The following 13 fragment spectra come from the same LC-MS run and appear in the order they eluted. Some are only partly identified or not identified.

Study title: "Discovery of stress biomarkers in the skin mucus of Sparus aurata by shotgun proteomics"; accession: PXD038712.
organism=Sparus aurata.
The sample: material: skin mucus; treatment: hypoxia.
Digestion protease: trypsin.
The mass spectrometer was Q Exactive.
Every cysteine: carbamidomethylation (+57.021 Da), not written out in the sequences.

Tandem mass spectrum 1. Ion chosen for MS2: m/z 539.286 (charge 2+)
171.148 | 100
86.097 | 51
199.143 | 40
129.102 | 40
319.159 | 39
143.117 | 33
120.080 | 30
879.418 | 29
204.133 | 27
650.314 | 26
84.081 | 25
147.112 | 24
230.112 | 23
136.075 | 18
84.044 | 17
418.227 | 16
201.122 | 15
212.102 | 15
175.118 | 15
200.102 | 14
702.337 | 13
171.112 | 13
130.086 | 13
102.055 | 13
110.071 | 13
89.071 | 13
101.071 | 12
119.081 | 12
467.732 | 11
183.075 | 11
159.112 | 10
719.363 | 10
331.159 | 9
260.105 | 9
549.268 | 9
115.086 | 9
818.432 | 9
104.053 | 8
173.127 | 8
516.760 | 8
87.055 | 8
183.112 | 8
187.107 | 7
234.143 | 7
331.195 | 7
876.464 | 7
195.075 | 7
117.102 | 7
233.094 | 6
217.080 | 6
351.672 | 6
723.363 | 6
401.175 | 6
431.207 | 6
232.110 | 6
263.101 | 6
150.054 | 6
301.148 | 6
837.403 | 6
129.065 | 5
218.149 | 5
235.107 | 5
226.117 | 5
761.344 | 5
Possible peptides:
1) VVTQTMVN(+0.98)GK (confidence 99%)
Ions assigned: 84.04 is Q-NH3 immonium | 84.08 is K-NH3 immonium | 101.07 is Q immonium | 104.05 is M immonium | 129.10 is y1-H2O | 130.09 is y1-NH3 | 147.11 is y1 | 171.15 is a2 | 187.11 is y2-NH3 | 199.14 is b2 | 204.13 is y2 | 301.15 is y3-H2O | 319.16 is y3 | 331.16 is int(TQT) | 418.23 is y4 | 431.21 is y8-H2O++ | 549.27 is y5 | 650.31 is y6 | 761.34 is y7-NH3 | 879.42 is y8

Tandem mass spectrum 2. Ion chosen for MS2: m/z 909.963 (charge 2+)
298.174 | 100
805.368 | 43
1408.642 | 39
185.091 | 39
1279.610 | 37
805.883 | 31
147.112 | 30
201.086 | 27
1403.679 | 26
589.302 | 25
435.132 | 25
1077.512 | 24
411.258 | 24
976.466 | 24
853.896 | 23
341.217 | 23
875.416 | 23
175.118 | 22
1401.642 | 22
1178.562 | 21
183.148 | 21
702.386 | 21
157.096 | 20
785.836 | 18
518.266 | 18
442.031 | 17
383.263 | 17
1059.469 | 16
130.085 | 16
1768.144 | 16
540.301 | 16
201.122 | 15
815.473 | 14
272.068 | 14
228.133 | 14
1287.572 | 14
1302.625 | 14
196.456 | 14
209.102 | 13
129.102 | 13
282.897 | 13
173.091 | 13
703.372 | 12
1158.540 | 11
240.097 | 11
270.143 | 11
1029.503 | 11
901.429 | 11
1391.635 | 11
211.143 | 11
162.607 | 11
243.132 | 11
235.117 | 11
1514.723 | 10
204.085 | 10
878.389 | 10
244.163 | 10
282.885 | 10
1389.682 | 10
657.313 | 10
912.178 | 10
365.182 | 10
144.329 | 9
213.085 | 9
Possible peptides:
1) SPLIETTTTGDNNQSLK (confidence 99%)
Ions assigned: 129.10 is y1-H2O | 130.09 is y1-NH3 | 147.11 is y1 | 157.10 is a2 | 185.09 is b2 | 298.17 is b3 | 383.26 is a4 | 411.26 is b4 | 540.30 is b5 | 703.37 is y6 | 875.42 is y8 | 976.47 is y9 | 1077.51 is y10 | 1178.56 is y11 | 1279.61 is y12 | 1391.64 is y13-NH3 | 1408.64 is y13

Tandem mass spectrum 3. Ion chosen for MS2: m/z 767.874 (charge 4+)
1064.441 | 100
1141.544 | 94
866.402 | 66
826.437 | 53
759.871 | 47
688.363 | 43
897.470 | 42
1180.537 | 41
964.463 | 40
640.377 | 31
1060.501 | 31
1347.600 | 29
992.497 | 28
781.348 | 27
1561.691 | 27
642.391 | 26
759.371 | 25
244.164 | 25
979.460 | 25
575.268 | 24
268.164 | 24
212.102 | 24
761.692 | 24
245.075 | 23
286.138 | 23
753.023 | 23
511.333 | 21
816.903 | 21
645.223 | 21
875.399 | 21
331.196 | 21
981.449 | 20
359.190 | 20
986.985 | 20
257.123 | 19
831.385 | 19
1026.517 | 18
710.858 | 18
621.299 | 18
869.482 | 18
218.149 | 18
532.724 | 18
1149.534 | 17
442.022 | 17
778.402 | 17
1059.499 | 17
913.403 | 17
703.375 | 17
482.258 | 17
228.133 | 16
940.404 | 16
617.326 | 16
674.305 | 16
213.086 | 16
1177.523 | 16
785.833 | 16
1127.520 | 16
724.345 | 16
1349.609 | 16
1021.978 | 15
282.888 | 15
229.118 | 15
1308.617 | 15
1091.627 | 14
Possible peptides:
1) RLQIEEGAEDPVAVDVSEQQN(+0.98)GSEDKPK (confidence 80%)
2) anything else (confidence 20%)
Ions assigned: 244.16 is y2 | 268.16 is int(PVA) | 286.14 is int(AVD) | 482.26 is int(PVAVD) | 511.33 is b4 | 640.38 is b5 | 674.31 is y12++ | 781.35 is y14++ | 826.44 is b7 | 866.40 is y16++ | 869.48 is a8 | 875.40 is y8 | 897.47 is b8 | 964.46 is y18++ | 1021.98 is y19++ | 1026.52 is b9 | 1141.54 is b10 | 1347.60 is y12 | 1561.69 is y14

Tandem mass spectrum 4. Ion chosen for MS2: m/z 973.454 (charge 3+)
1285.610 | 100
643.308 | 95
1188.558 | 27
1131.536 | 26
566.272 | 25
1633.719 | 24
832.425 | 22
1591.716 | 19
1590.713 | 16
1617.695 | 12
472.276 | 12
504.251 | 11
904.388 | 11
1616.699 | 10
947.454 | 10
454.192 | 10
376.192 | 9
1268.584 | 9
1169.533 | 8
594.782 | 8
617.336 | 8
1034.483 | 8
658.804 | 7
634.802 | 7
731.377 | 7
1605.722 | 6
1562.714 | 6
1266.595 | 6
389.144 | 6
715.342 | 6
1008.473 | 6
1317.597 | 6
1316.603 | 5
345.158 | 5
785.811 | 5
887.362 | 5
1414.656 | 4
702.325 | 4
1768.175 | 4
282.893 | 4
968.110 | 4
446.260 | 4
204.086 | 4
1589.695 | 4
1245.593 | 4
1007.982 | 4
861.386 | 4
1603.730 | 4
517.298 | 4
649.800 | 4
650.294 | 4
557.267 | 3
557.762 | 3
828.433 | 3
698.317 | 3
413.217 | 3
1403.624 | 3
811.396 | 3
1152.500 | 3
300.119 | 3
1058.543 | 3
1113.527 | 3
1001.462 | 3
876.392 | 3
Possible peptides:
1) SDWSRDR(+0.98)PPAFSTEPGPSDTNLQSNR (confidence 50%)
2) SDWSR(+0.98)DRPPAFSTEPGPSDTNLQSNR (confidence 40%)
Localization is not certain.
Ions assigned (best match): 300.12 is int(PSD) | 376.19 is y3 | 389.14 is b3 | 413.22 is int(PPAF) | 454.19 is int(PGPSD) | 504.25 is y4 | 557.27 is y10-H2O++ | 557.76 is y10-NH3++ | 566.27 is y10++ | 594.78 is y11++ | 617.34 is y5 | 634.80 is y12-NH3++ | 643.31 is y12++ | 649.80 is b11-H2O++ | 650.29 is b11-NH3++ | 658.80 is b11++ | 702.33 is b12++ | 731.38 is y6 | 832.43 is y7 | 876.39 is a7 | 887.36 is b7-NH3 | 904.39 is b7 | 947.45 is y8 | 1007.98 is y19++ | 1034.48 is y9 | 1113.53 is y10-H2O | 1131.54 is y10 | 1152.50 is b10-NH3 | 1169.53 is b10 | 1188.56 is y11 | 1268.58 is y12-NH3 | 1285.61 is y12 | 1316.60 is b11 | 1317.60 is b11 iso1 | 1403.62 is b12 | 1414.66 is y13 | 1605.72 is a14 | 1616.70 is b14-NH3 | 1617.70 is b14-NH3 iso1 | 1633.72 is b14

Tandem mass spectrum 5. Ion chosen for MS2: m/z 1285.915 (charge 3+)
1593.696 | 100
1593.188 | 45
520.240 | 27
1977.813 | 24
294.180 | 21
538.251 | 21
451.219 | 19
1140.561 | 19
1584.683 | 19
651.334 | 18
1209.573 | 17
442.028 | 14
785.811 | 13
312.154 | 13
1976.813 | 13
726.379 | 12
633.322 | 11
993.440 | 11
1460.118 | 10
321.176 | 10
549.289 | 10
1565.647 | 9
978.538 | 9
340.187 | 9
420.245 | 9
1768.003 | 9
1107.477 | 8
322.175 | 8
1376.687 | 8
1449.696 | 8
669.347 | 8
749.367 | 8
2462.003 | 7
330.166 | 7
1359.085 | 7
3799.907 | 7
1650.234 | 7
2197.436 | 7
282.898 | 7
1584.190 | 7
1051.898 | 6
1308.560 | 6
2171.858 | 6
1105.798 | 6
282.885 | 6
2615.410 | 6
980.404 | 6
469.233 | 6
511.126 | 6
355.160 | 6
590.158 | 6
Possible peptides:
1) EPIESIPAVSN(+0.98)KEPEQEPENAEEAENDEAEEVSSK selected as M+1 (confidence 45%)
2) EPIESIPAVSNKEPEQEPENAEEAENDEAEEVSSK selected as M+2 (confidence 30%)
3) EPIESIPAVSNKEPEQEPEN(+0.98)AEEAENDEAEEVSSK selected as M+1 (confidence 10%)
4) anything else (confidence 15%)
Deamidation and a 13C precursor both add about 1 Da.
Ions assigned (best match): 312.15 is int(IES-H2O) | 321.18 is y3 | 322.18 is b3-H2O | 330.17 is int(IES) | 340.19 is b3 | 355.16 is int(PEQ) | 420.25 is y4 | 451.22 is b4-H2O | 469.23 is b4 | 538.25 is b5-H2O | 549.29 is y5 | 651.33 is b6-H2O | 669.35 is b6 | 749.37 is y7 | 980.40 is y18-NH3++ | 993.44 is y9 | 1107.48 is y10 | 1359.09 is y24++ | 1460.12 is y26++ | 1565.65 is y14 | 1584.68 is y29-H2O++ | 1593.70 is y29++ | 1650.23 is y30++ | 1976.81 is y18 | 1977.81 is y18 iso1

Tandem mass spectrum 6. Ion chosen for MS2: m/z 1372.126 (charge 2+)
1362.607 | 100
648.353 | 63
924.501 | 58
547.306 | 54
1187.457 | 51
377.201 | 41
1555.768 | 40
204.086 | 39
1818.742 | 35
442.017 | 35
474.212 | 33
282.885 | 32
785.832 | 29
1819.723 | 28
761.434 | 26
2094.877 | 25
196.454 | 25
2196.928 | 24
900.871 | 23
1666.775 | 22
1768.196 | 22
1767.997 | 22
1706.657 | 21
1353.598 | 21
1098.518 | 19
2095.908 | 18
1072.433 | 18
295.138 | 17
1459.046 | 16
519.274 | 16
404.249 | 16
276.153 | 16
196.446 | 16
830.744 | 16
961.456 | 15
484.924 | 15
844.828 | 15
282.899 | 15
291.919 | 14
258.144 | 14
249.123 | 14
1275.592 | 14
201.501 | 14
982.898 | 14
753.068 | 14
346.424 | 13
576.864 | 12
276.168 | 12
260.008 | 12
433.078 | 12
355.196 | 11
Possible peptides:
1) EMGRPEEQDDSENSTIYITGLTEK selected as M+1 (confidence 90%)
Ions assigned: 258.14 is y2-H2O | 276.15 is y2 | 377.20 is y3 | 474.21 is b4 | 547.31 is y5 | 648.35 is y6 | 761.43 is y7 | 844.83 is b15-NH3++ | 900.87 is b16-H2O++ | 924.50 is y8 | 982.90 is b17-NH3++ | 1072.43 is b9 | 1187.46 is b10 | 1362.61 is precursor-H2O++ | 1555.77 is y14 | 1818.74 is b16 | 2094.88 is b18

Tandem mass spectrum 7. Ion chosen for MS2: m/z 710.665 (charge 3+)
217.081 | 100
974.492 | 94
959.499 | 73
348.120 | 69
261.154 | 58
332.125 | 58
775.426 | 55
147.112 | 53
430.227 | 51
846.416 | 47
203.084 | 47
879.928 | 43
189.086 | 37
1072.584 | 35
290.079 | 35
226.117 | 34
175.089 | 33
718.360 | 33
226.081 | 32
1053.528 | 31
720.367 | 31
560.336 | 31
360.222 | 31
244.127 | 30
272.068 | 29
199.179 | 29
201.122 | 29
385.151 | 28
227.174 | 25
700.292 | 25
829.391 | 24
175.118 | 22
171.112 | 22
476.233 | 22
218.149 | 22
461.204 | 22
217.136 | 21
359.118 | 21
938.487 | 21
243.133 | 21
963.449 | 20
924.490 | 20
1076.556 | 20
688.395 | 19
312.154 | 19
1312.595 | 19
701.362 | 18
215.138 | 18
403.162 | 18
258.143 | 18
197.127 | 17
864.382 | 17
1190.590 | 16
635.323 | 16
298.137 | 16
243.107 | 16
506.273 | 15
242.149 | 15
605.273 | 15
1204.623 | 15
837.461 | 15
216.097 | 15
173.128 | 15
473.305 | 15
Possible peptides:
1) ECIESVVGSDDYSQSLVNK selected as M+1 (confidence 99%)
Ions assigned: 147.11 is y1 | 244.13 is y2-NH3 | 261.15 is y2 | 272.07 is b2-H2O | 290.08 is b2 | 360.22 is y3 | 385.15 is b3-H2O | 403.16 is b3 | 473.31 is y4 | 560.34 is y5 | 688.40 is y6 | 700.29 is b6-H2O | 775.43 is y7 | 938.49 is y8 | 1312.60 is y12

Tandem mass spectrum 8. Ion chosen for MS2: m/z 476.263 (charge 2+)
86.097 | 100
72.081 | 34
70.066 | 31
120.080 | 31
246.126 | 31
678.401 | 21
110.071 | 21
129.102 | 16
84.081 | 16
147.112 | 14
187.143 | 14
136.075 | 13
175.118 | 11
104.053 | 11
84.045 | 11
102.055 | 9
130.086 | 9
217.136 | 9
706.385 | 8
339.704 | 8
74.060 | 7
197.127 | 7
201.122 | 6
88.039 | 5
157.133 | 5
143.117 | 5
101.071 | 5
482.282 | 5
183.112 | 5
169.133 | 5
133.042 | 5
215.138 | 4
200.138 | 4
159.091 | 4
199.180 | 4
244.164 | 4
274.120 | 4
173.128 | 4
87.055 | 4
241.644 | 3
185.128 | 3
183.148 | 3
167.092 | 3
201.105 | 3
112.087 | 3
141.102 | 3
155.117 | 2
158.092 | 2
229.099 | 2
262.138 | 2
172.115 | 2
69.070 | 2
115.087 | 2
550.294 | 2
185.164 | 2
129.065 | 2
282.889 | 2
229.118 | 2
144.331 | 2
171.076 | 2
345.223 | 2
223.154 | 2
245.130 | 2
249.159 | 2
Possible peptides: not identified

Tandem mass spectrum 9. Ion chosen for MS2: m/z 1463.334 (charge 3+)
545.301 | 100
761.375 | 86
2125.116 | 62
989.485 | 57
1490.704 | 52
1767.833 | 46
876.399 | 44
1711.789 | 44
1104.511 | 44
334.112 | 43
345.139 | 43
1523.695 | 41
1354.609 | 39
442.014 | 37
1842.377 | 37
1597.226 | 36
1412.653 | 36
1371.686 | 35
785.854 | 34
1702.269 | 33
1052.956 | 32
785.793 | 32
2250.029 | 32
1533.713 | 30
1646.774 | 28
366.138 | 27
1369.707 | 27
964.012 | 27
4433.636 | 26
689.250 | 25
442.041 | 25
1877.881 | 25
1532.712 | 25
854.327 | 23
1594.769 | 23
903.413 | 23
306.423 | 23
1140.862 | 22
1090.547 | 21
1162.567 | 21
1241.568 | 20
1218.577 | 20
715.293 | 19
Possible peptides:
1) TQDM(+15.99)GSAFIQTQQLN(+0.98)AAMADTFLEHMCLLDIDSEPTTAR (confidence 55%)
2) TQDM(+15.99)GSAFIQ(+0.98)TQQLNAAMADTFLEHMCLLDIDSEPTTAR (confidence 15%)
3) TQDM(+15.99)GSAFIQTQQLNAAMADTFLEHMCLLDIDSEPTTAR selected as M+1 (confidence 10%)
4) TQDM(+15.99)GSAFIQTQQ(+0.98)LNAAMADTFLEHMCLLDIDSEPTTAR (confidence 5%)
5) anything else (confidence 15%)
Deamidation and a 13C precursor both add about 1 Da.
Ions assigned (best match): 345.14 is b3 | 545.30 is y5 | 689.25 is b7-H2O | 761.38 is y7 | 854.33 is b8 | 876.40 is y8 | 903.41 is b9-CH4SO | 989.49 is y9 | 1104.51 is y10 | 1354.61 is y24++ | 1490.70 is y13 | 1523.70 is y27-H2O++ | 1532.71 is y27++ | 1702.27 is y30-H2O++ | 1767.83 is y31++

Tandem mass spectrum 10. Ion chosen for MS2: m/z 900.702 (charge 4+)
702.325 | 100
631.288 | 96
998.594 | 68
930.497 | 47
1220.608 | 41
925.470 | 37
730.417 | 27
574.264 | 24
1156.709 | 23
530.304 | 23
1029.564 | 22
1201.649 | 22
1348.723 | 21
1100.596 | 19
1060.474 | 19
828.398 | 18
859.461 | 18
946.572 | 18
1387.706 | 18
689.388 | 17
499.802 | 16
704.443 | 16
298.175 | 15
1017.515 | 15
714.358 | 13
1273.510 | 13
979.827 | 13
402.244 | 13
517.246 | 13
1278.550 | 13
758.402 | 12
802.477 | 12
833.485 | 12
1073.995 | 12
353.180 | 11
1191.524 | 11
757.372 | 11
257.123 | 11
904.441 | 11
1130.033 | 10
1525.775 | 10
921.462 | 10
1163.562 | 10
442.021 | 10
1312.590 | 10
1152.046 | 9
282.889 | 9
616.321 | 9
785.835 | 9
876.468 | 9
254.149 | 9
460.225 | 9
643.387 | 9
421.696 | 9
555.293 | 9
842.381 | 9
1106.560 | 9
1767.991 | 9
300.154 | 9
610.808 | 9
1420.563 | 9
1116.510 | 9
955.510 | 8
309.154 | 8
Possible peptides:
1) QQIACIGGPPNACVDQLQNWFTAVAESLQQVR selected as M+1 (confidence 70%)
2) QQIACIGGPPN(+0.98)ACVDQLQNWFTAVAESLQQVR (confidence 10%)
3) anything else (confidence 20%)
Deamidation and a 13C precursor both add about 1 Da.
Ions assigned (best match): 257.12 is b2 | 300.15 is int(VAE) | 309.15 is int(PPN) | 353.18 is b3-NH3 | 402.24 is y3 | 530.30 is y4 | 643.39 is y5 | 714.36 is b6 | 730.42 is y6 | 828.40 is b8 | 859.46 is y7 | 930.50 is y8 | 1029.56 is y9 | 1100.60 is y10 | 1201.65 is y11 | 1348.72 is y12

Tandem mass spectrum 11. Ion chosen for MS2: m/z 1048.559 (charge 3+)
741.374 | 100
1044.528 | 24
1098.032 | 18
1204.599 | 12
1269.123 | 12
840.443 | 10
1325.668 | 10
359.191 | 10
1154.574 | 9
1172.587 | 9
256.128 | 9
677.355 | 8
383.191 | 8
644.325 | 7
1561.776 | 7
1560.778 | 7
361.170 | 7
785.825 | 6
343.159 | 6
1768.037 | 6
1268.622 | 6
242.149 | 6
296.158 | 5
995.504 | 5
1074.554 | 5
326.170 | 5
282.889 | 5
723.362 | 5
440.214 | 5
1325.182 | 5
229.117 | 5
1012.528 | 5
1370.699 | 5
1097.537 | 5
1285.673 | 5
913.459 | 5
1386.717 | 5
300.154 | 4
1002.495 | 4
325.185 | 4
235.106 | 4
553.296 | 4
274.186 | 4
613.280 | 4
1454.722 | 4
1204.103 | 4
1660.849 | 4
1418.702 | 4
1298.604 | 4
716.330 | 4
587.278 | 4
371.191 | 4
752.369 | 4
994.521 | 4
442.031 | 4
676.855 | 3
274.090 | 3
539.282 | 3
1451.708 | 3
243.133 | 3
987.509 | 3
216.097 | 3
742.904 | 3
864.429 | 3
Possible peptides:
1) SSVSPDLNLVTVSALVSSTIQGFVPPTSPDK selected as M+1 (confidence 90%)
Ions assigned: 229.12 is int(DL) | 242.15 is int(IQ) | 256.13 is b3-H2O | 296.16 is int(PPT) | 326.17 is int(PDL) | 343.16 is b4-H2O | 359.19 is y3 | 361.17 is b4 | 371.19 is y7++ | 383.19 is int(PPTS) | 440.21 is b5-H2O | 553.30 is int(PDLNL) | 644.33 is y6 | 723.36 is y7-H2O | 741.37 is y7 | 840.44 is y8 | 913.46 is b9 | 987.51 is y9 | 994.52 is b10-H2O | 995.50 is b10-NH3 | 1012.53 is b10 | 1044.53 is y10 | 1154.57 is y11-H2O | 1172.59 is y11 | 1285.67 is y12 | 1370.70 is b14 | 1386.72 is y13 | 1560.78 is y15 | 1561.78 is y15 iso1

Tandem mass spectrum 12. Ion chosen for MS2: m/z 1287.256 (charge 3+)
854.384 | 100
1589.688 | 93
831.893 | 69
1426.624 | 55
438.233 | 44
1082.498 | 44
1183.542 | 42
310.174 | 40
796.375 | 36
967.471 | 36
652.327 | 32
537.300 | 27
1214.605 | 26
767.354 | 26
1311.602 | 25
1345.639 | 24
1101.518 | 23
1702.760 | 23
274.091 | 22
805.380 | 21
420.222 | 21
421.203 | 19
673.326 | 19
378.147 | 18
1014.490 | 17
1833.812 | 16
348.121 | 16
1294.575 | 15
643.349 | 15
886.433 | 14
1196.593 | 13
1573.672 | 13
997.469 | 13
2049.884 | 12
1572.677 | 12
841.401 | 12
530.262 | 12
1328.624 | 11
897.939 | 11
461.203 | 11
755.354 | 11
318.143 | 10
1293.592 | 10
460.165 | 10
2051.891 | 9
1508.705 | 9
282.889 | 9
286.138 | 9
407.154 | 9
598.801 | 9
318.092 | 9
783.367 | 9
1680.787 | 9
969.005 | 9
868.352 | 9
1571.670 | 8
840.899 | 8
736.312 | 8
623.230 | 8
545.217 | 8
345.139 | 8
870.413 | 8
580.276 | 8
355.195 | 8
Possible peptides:
1) MIGDLLNEQSLMYTALSEM(+15.99)IYDQTDISDDVQYK selected as M+1 (confidence 98%)
Ions assigned: 286.14 is int(IGD) | 310.17 is y2 | 318.09 is int(SDD) | 345.14 is int(EQS) | 407.15 is int(YDQ) | 420.22 is y3-H2O | 421.20 is y3-NH3 | 438.23 is y3 | 460.17 is int(DQTD) | 530.26 is b5 | 537.30 is y4 | 643.35 is b6 | 652.33 is y5 | 767.35 is y6 | 854.38 is y7 | 886.43 is b8 | 967.47 is y8 | 997.47 is b9-NH3 | 1014.49 is b9 | 1082.50 is y9 | 1101.52 is b10 | 1183.54 is y10 | 1196.59 is b11-H2O | 1214.61 is b11 | 1293.59 is y11-H2O | 1294.58 is y11-NH3 | 1311.60 is y11 | 1328.62 is b12-NH3 | 1345.64 is b12 | 1426.62 is y12 | 1508.71 is b13 | 1571.67 is y13-H2O | 1572.68 is y13-H2O iso1 | 1573.67 is y13-H2O iso2 | 1589.69 is y13 | 1680.79 is b15 | 1702.76 is y14

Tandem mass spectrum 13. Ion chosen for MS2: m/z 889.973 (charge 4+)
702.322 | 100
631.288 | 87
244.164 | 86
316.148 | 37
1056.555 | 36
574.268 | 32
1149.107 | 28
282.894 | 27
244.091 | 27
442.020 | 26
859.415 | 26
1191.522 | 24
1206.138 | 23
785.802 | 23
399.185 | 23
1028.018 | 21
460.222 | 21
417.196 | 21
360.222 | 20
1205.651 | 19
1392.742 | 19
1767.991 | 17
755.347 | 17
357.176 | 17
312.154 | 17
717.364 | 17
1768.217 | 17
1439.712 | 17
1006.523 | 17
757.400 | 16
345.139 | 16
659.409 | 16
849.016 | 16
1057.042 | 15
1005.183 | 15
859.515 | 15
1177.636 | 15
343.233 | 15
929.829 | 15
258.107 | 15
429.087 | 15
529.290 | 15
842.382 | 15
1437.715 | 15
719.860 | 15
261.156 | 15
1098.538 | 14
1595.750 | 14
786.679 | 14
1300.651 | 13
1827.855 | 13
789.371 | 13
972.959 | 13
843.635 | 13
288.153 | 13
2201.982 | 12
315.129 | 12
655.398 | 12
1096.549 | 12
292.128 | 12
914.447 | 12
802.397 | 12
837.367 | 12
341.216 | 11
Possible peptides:
1) SDLTQDISTSVLWVNNKPHMITLDYTIQVPK (confidence 90%)
Ions assigned: 244.16 is y2 | 288.15 is a3 | 316.15 is b3 | 341.22 is int(IQV) | 343.23 is y3 | 345.14 is int(TQD) | 357.18 is int(QDI) | 399.19 is b4-H2O | 417.20 is b4 | 755.35 is b7-H2O | 842.38 is b8-H2O | 1006.52 is y17++ | 1149.11 is y19++ | 1177.64 is y10 | 1205.65 is y20++ | 1392.74 is y24++